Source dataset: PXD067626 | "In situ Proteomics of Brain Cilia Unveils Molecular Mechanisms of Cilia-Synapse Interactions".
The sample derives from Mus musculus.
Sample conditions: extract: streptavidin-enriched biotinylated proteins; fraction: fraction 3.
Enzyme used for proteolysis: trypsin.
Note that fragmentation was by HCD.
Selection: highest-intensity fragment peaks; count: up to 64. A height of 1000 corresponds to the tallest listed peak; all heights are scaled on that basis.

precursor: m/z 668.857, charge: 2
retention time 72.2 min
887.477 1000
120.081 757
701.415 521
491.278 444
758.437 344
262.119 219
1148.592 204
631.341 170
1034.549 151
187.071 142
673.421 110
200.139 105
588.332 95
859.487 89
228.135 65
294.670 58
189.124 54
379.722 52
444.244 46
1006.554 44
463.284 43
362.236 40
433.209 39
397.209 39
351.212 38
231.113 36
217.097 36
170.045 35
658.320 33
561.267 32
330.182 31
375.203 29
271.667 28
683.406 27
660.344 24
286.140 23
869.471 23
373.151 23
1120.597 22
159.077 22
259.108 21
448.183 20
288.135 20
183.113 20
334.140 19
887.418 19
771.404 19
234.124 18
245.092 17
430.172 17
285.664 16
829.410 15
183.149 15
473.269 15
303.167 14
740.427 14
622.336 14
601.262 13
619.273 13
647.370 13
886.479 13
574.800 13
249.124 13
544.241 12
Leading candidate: [+304.2071]-GEPLGEFNLG, high
PTMs: a TMTpro tag on the N-terminus; Chemical formula: C54[13C]7H94N12[15N]2O19; Matched intensity: 86%; Cleavages seen: 8 of 9; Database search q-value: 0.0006; Protein's organism: Mus musculus
Assignments:
887.477 1000 b6
120.081 757 immonium F
701.415 521 b4
491.278 444 b2
758.437 344 b5
262.119 219 int. FN
1148.592 204 b8
631.341 170 none
1034.549 151 b7
187.071 142 int. GE
673.421 110 a4
200.139 105 int. NL-CO
588.332 95 b3
859.487 89 a6
228.135 65 int. NL
294.670 58 none
189.124 54 y2
379.722 52 none
444.244 46 none
1006.554 44 a7
463.284 43 a2
362.236 40 b1
433.209 39 y4-NH3
397.209 39 int. EPLG
351.212 38 none
231.113 36 none
217.097 36 none
170.045 35 none
658.320 33 int. PLGEFN
561.267 32 y5-H2O
330.182 31 none
375.203 29 int. FNL
271.667 28 none
683.406 27 b4-H2O
660.344 24 precursor-NH3++
286.140 23 y3-NH3
869.471 23 b6-H2O
373.151 23 none
1120.597 22 a8
159.077 22 int. GE-CO
259.108 21 none
448.183 20 int. GEFN
288.135 20 none
183.113 20 none
334.140 19 int. GEF
887.418 19 none
771.404 19 none
234.124 18 int. FN-CO
245.092 17 none
430.172 17 none
285.664 16 none
829.410 15 y8-NH3
183.149 15 none
473.269 15 b2-H2O
303.167 14 y3
740.427 14 b5-H2O
622.336 14 none
601.262 13 none
619.273 13 y6-NH3
647.370 13 none
886.479 13 none
574.800 13 none
249.124 13 none
544.241 12 none